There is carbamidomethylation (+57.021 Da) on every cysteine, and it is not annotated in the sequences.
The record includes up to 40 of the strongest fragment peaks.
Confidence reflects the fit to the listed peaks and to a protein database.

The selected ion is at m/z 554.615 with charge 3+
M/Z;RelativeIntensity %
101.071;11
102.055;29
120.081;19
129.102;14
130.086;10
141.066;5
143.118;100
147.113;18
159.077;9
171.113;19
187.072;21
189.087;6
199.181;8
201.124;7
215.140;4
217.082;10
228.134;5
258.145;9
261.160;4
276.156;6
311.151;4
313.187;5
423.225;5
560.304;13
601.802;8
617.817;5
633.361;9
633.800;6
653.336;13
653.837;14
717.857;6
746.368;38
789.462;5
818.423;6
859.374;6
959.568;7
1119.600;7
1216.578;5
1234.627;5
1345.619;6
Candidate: GLGEADCGLRPLFEK
How sure: 0.99
Elemental formula: C72H116N20O23S
Bonds covered: 11 of 14
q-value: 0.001
Protein: Prothrombin (F2, P19221)
Position in protein: 327-341
Protein's organism: Mus musculus
Peptide ends: one end was not made by the enzyme
Peak assignments: 102.055 imm. E | 120.081 imm. F | 129.102 y1-18 | 130.086 y1-17 | 143.118 a2 | 147.113 y1 | 159.077 internal-GE-28 | 171.113 b2 | 187.072 internal-GE | 228.134 b3 | 258.145 y2-18 | 261.160 internal-LF | 276.156 y2 | 423.225 y3 | 560.304 y9^2 | 617.817 y10^2 | 633.361 y5 | 653.336 y11^2 | 653.837 y11^2 isotope | 717.857 y12^2 | 746.368 y13^2 | 789.462 y6 | 959.568 y8 | 1119.600 y9 | 1234.627 y10

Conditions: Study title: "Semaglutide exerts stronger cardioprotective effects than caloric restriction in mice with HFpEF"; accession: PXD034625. Sample from Mus musculus. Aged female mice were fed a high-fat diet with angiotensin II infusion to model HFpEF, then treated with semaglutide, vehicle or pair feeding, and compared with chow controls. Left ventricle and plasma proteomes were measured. The protein sample was treated with trypsin for digestion. Fragmentation = HCD.